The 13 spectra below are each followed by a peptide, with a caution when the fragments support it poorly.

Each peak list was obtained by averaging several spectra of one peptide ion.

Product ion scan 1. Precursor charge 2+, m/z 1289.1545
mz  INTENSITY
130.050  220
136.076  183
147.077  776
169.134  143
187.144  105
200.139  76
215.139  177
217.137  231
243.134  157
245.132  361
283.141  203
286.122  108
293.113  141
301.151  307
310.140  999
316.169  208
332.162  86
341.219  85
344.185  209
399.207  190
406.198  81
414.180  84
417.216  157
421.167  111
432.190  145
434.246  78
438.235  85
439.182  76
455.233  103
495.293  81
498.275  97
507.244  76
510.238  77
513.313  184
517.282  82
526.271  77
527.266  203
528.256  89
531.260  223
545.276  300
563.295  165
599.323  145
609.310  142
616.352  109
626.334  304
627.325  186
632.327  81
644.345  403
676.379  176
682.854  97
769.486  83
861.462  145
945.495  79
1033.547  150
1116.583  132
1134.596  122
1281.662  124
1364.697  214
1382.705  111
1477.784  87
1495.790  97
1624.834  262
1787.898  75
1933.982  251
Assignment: LMATQVPVTAGHINATATFTLEYQ, 0.90
PTMs: none | Backbone bonds with an ion: 8 of 23 | Organism: Escherichia coli
Annotated peaks:
mz,ion
147.08,y1
310.14,y2
439.18,y3
1933.98,y18
245.13,b2
316.17,b3
417.22,b4
545.28,b5
644.35,b6
1134.60,b22^2+
130.05,y1-NH3
293.11,y2-NH3
421.17,y3-H2O
399.21,b4-H2O
527.27,b5-H2O
626.33,b6-H2O
217.14,a2
517.28,a5
616.35,a6
187.14,int(TL-CO)
215.14,int(TL)
243.13,int(LE)
283.14,int(ATQ-H2O)
301.15,int(ATQ)
344.19,int(TLE)
406.20,int(LEY)
432.19,int(MATQ)
507.24,int(TLEY)
563.30,int(PVTAGH)
136.08,imm. Y

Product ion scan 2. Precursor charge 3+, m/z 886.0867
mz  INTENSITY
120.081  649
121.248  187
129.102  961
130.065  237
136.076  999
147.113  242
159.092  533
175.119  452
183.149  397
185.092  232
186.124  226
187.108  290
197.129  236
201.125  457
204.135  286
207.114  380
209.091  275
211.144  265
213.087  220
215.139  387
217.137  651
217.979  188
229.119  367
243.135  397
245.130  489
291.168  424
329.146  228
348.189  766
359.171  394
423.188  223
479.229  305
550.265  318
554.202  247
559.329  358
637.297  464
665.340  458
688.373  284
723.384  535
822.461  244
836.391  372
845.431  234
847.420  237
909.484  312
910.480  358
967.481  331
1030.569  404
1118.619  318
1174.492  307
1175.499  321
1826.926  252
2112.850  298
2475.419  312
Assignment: MIPFNAPPVVGTELDYM[Oxidation]QSAMGSGK, 0.85 or something else, 0.15
PTMs: oxidation on M17 | Backbone bonds with an ion: 8 of 24 | Organism: Escherichia coli
Annotated peaks:
mz,ion
147.11,y1
204.14,y2
291.17,y3
348.19,y4
479.23,y5
550.27,y6
637.30,y7
245.13,b2
129.10,y1-H2O
186.12,y2-H2O
187.11,y2-NH3
217.14,a2
359.17,int(PFN)
120.08,imm. F
136.08,imm. Y

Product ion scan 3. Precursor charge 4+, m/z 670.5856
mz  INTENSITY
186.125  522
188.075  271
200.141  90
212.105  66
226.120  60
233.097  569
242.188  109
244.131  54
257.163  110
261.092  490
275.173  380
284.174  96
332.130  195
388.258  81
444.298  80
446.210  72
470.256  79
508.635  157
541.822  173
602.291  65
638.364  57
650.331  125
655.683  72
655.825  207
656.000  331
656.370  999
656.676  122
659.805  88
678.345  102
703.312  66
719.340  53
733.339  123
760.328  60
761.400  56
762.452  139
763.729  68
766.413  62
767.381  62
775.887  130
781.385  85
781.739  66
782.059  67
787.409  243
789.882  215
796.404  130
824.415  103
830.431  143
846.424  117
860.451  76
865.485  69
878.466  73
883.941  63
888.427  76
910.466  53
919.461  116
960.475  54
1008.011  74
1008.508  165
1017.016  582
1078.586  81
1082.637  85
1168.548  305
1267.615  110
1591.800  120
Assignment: MEAAGKPTDKPNLVC[Carbamidomethyl]GPVQICWHK, 0.60 or something else, 0.40
Annotated peaks:
mz,ion
284.17,y2
470.26,y3
261.09,b2
332.13,b3
883.94,b17^2+
233.10,a2

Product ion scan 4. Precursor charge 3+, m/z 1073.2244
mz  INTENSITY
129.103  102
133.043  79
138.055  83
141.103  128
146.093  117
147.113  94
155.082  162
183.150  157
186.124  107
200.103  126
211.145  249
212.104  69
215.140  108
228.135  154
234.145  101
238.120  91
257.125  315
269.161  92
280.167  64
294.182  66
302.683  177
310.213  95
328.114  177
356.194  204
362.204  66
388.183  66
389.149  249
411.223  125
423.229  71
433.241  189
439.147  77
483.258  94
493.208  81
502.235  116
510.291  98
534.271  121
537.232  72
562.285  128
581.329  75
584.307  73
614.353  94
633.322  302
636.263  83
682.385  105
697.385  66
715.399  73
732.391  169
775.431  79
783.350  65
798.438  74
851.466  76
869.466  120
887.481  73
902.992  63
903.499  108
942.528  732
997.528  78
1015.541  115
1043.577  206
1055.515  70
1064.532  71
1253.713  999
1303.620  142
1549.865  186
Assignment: LTSAQLTTAQPDDAPGTPAQPLTPLVAEAQSK, 0.99
PTMs: none | Backbone bonds with an ion: 17 of 31
Annotated peaks:
mz,ion
147.11,y1
234.15,y2
362.20,y3
433.24,y4
562.29,y5
633.32,y6
732.39,y7
942.53,y9
1043.58,y10
1253.71,y12
1549.87,y15
775.43,y15^2+
902.99,y18^2+
215.14,b2
614.35,b6
715.40,b7
887.48,b9
1015.54,b10
129.10,y1-H2O
682.39,y13-H2O^2+
483.26,b5-H2O
697.39,b7-H2O
798.44,b8-H2O
869.47,b9-H2O
997.53,b10-H2O
155.08,int(PG)
183.15,int(PL-CO)
200.10,int(AQ)
211.15,int(PL)
310.21,int(PLV)
328.11,int(PDD)
388.18,int(TSAQ)
510.29,int(PLVAE)
581.33,int(PLVAEA)
903.50,y18^2+ iso1

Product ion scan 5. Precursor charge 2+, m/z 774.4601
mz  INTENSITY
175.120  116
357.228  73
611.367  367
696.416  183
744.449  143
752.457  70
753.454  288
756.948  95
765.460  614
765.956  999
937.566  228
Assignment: LSRPVRLDHTVVR, 0.90
PTMs: none | Backbone bonds with an ion: 3 of 12 | Organism: Escherichia coli
Annotated peaks:
mz,ion
175.12,y1
611.37,y5
357.23,b3
937.57,b8
765.46,precursor-H2O^2+
765.96,precursor-NH3^2+

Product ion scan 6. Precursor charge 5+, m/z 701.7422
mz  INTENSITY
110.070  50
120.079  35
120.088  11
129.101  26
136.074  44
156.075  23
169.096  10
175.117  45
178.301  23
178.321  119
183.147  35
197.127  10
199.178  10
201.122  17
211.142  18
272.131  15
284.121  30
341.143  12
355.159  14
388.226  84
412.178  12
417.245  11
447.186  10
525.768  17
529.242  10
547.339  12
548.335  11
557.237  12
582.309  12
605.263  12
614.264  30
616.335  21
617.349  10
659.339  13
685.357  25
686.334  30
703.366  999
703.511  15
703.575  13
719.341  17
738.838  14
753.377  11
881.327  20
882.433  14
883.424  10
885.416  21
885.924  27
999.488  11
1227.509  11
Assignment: LPVHNIYAEYVHFADLNAPLN[Deamidated]DDEHAQLER, 0.80 or LPVHN[Deamidated]IYAEYVHFADLNAPLNDDEHAQLER, 0.05 or something else, 0.15
Positional isomers that this scan does not fully resolve.
Organism: Escherichia coli
Annotated peaks, assuming the first:
mz,ion
175.12,y1
417.25,y3
616.34,y5
753.38,y6
882.43,y7
1227.51,y10
614.26,y10^2+
719.34,y12^2+
211.14,b2
885.42,b15^2+
605.26,y10-H2O^2+
183.15,a2
110.07,imm. H
120.08,imm. F
136.07,imm. Y
617.35,y5 iso1
883.42,y7 iso1
885.92,b15^2+ iso1

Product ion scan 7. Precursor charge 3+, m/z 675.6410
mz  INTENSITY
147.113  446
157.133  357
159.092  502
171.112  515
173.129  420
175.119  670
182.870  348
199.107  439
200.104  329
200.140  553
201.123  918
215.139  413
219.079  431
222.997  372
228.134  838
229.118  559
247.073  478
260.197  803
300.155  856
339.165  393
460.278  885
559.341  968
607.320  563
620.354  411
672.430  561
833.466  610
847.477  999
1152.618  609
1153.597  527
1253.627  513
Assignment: MDNSRDLN[Deamidated]MDC[Carbamidomethyl]IVAEIK, 0.55 or MDN[Deamidated]SRDLNMDC[Carbamidomethyl]IVAEIK, 0.35
Positional isomers that this scan does not fully resolve.
Annotated peaks, assuming the first:
mz,ion
147.11,y1
260.20,y2
460.28,y4
559.34,y5
672.43,y6
247.07,b2
219.08,a2
300.16,int(VAE)

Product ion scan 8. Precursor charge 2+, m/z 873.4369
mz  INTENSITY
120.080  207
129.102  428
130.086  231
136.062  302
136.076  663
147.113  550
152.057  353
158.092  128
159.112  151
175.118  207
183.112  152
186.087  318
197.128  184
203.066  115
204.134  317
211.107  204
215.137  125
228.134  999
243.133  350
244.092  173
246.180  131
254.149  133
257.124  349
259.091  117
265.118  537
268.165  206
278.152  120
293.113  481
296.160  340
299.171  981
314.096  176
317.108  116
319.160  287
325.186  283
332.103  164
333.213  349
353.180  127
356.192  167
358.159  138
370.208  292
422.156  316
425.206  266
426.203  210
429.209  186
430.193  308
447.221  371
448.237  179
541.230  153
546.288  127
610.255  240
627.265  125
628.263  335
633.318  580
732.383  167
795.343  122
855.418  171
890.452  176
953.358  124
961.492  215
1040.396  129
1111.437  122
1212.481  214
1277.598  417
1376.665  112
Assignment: LNAAVSNDASAVSVQDGK, 0.99
PTMs: none | Backbone bonds with an ion: 13 of 17
Annotated peaks:
mz,ion
147.11,y1
204.13,y2
319.16,y3
447.22,y4
546.29,y5
633.32,y6
732.38,y7
890.45,y9
961.49,y10
1277.60,y13
1376.67,y14
228.13,b2
299.17,b3
370.21,b4
129.10,y1-H2O
130.09,y1-NH3
429.21,y4-H2O
430.19,y4-NH3
211.11,b2-NH3
353.18,b4-NH3
257.12,int(NAA)
317.11,int(SND)
356.19,int(NAAV)

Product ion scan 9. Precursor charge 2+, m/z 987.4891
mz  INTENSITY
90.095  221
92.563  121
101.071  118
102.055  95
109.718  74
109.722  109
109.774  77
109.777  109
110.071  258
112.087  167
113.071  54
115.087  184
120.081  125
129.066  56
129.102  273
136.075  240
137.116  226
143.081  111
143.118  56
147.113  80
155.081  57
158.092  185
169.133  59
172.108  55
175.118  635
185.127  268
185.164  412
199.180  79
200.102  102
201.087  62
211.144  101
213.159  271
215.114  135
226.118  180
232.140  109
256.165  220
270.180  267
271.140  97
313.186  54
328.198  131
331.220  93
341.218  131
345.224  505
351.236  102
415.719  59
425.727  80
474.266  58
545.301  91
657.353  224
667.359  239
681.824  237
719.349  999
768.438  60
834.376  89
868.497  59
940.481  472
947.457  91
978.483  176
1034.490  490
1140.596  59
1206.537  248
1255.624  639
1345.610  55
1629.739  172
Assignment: LVGAAAERGDSLDACAELGR, 0.99
PTMs: none | Backbone bonds with an ion: 14 of 19 | Organism: Escherichia coli
Annotated peaks:
mz,ion
175.12,y1
232.14,y2
345.22,y3
474.27,y4
545.30,y5
719.35,y7
834.38,y8
947.46,y9
1034.49,y10
1206.54,y12
681.82,y13^2+
213.16,b2
270.18,b3
341.22,b4
768.44,b8
940.48,b10
1140.60,b12
1255.62,b13
1629.74,b17
158.09,y1-NH3
215.11,y2-NH3
328.20,y3-NH3
1345.61,y13-NH3
185.16,a2
978.48,precursor-H2O^2+
101.07,int(GA-CO)
115.09,int(AA-CO)
129.07,int(GA)
143.08,int(AA)
200.10,int(GAA)
201.09,int(AE)
271.14,int(GAAA)
102.06,imm. E
112.09,imm. R-NH3

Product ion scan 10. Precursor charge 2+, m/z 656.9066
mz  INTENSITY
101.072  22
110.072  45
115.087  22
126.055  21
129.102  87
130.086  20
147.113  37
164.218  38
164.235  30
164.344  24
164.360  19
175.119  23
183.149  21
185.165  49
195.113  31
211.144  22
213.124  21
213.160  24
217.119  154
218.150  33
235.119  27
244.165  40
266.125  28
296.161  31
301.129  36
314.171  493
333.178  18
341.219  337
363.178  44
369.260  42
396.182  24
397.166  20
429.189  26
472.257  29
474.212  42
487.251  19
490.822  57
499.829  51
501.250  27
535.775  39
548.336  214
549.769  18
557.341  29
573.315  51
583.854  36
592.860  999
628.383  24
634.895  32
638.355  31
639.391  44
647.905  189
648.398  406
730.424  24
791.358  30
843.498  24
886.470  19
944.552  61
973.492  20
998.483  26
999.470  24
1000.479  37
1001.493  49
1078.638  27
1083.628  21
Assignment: LVRTLAAVRDAK, 0.99
PTMs: none | Backbone bonds with an ion: 7 of 11 | Organism: Escherichia coli
Annotated peaks:
mz,ion
147.11,y1
218.15,y2
333.18,y3
730.42,y7
843.50,y8
944.55,y9
213.16,b2
369.26,b3
490.82,b9^2+
548.34,b10^2+
583.85,b11^2+
129.10,y1-H2O
130.09,y1-NH3
1083.63,y10-NH3
1078.64,b10-NH3
185.17,a2
647.91,precursor-H2O^2+
648.40,precursor-NH3^2+

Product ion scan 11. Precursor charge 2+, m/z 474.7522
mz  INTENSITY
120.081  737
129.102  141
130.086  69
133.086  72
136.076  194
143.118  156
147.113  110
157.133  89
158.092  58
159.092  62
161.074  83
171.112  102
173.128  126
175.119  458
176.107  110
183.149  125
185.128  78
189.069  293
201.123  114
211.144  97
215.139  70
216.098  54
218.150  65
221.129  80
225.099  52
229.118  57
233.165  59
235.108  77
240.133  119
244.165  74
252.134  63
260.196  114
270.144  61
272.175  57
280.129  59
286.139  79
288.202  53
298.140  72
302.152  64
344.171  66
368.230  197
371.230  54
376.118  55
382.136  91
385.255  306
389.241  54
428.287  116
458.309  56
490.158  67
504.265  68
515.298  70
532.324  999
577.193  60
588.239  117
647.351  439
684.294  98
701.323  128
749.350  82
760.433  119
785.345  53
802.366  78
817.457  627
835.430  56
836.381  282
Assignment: MGLDFPLR, 0.99
PTMs: none | Backbone bonds with an ion: 7 of 7 | Organism: Escherichia coli
Annotated peaks:
mz,ion
175.12,y1
288.20,y2
385.26,y3
532.32,y4
647.35,y5
760.43,y6
817.46,y7
189.07,b2
302.15,b3
158.09,y1-NH3
368.23,y3-NH3
515.30,y4-NH3
161.07,a2
143.12,int(GL-CO)
171.11,int(GL)
183.15,int(PL-CO)
201.12,int(LD-CO)
211.14,int(PL)
229.12,int(LD)
286.14,int(GLD)
120.08,imm. F

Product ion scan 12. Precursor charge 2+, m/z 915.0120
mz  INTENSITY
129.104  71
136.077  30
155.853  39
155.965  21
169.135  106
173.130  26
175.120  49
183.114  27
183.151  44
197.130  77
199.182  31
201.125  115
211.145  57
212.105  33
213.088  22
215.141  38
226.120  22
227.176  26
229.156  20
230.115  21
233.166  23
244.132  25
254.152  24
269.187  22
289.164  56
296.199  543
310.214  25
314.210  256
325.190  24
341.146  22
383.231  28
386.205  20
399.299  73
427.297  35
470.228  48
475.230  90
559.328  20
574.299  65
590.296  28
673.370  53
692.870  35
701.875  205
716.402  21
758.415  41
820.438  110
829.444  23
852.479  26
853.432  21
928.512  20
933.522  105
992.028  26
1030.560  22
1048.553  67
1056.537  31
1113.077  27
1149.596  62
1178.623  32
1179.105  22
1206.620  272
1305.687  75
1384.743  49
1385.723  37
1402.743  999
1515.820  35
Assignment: LSLLPVGTDIFVVGENR, 0.99
PTMs: none | Backbone bonds with an ion: 14 of 16 | Organism: Escherichia coli
Annotated peaks:
mz,ion
175.12,y1
289.16,y2
475.23,y4
574.30,y5
673.37,y6
820.44,y7
933.52,y8
1048.55,y9
1149.60,y10
1206.62,y11
1305.69,y12
1402.74,y13
701.88,y13^2+
1515.82,y14
758.42,y14^2+
201.13,b2
314.21,b3
427.30,b4
1384.74,y13-H2O
1385.72,y13-NH3
692.87,y13-H2O^2+
183.11,b2-H2O
296.20,b3-H2O
173.13,a2
399.30,a4
169.14,int(PV-CO)
183.15,int(LP-CO)
197.13,int(PV)
199.18,int(LL-CO)
211.15,int(LP)
227.18,int(LL)
254.15,int(PVG)
310.21,int(LPV)
470.23,int(PVGTD)

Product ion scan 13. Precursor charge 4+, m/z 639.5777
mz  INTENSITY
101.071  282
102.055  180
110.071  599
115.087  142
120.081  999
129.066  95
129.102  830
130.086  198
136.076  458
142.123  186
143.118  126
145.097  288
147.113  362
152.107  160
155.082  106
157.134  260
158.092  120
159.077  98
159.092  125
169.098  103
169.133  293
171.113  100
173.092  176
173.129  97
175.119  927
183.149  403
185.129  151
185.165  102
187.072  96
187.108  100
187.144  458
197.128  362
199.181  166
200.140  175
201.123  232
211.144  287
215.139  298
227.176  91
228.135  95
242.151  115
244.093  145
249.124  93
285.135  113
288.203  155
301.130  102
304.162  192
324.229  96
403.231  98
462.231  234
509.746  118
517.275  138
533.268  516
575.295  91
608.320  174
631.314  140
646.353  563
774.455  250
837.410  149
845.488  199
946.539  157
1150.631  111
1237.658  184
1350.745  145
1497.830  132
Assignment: LTADQTQYHFLSGFTAKLAGTER, 0.99
PTMs: none | Backbone bonds with an ion: 13 of 22 | Organism: Escherichia coli
Annotated peaks:
mz,ion
175.12,y1
304.16,y2
462.23,y4
533.27,y5
646.35,y6
774.46,y7
845.49,y8
946.54,y9
1150.63,y11
1237.66,y12
1350.75,y13
1497.83,y14
215.14,b2
158.09,y1-NH3
197.13,b2-H2O
187.14,a2
129.07,int(AG)
145.10,int(TA-CO)
155.08,int(TA-H2O)
157.13,int(LA-CO)
159.08,int(GT)
173.09,int(TA)
173.13,int(LS-CO)
185.13,int(LA)
187.07,int(AD)
200.14,int(AK)
201.12,int(LS)
242.15,int(LAG)
244.09,int(DQ)
249.12,int(FT)
285.14,int(HF)
301.13,int(YH)
101.07,imm. Q
102.06,imm. E
110.07,imm. H
120.08,imm. F
136.08,imm. Y

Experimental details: The sample analysed here came from Escherichia coli. Peptides were fragmented with HCD.